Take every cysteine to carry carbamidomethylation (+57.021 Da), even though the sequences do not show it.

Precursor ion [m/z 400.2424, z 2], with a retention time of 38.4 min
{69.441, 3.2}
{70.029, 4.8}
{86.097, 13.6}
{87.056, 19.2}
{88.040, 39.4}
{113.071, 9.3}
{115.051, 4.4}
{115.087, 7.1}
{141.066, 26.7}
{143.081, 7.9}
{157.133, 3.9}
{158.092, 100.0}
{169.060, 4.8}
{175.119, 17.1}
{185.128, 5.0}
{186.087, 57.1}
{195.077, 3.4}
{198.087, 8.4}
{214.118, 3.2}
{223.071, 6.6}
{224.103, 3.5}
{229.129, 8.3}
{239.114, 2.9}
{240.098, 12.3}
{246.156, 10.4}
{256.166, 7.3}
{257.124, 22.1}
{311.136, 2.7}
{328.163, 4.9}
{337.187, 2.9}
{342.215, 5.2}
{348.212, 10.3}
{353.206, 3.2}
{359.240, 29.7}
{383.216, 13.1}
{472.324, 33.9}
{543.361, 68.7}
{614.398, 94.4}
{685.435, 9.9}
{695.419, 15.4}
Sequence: NAAALLAR (confidence 99%)
Mods: none
Theoretical neutral mass: 798.4712 Da
Mass error: -1.2 ppm
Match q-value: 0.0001
Peak annotations:
| m/z | ion |
|---|---|
| 86.097 | imm L/I |
| 87.056 | a1 |
| 115.087 | int(AA-CO) |
| 143.081 | int(AA) |
| 157.133 | int(AL-CO) |
| 158.092 | a2 |
| 169.060 | b2-NH3 |
| 175.119 | y1 |
| 185.128 | int(AL) |
| 186.087 | b2 |
| 214.118 | int(AAA) |
| 229.129 | a3 |
| 239.114 | b3-H2O |
| 240.098 | b3-NH3 |
| 246.156 | y2 |
| 256.166 | int(AAL) |
| 257.124 | b3 |
| 311.136 | b4-NH3 |
| 328.163 | b4 |
| 342.215 | y3-NH3 |
| 359.240 | y3 |
| 472.324 | y4 |
| 543.361 | y5 |
| 614.398 | y6 |
| 685.435 | y7 |

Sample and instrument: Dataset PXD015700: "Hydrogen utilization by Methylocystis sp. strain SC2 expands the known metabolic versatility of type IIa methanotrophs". The sample was obtained from Methylocystis hydrogenophila. The sample was digested using trypsin. Which instrument? Q Exactive.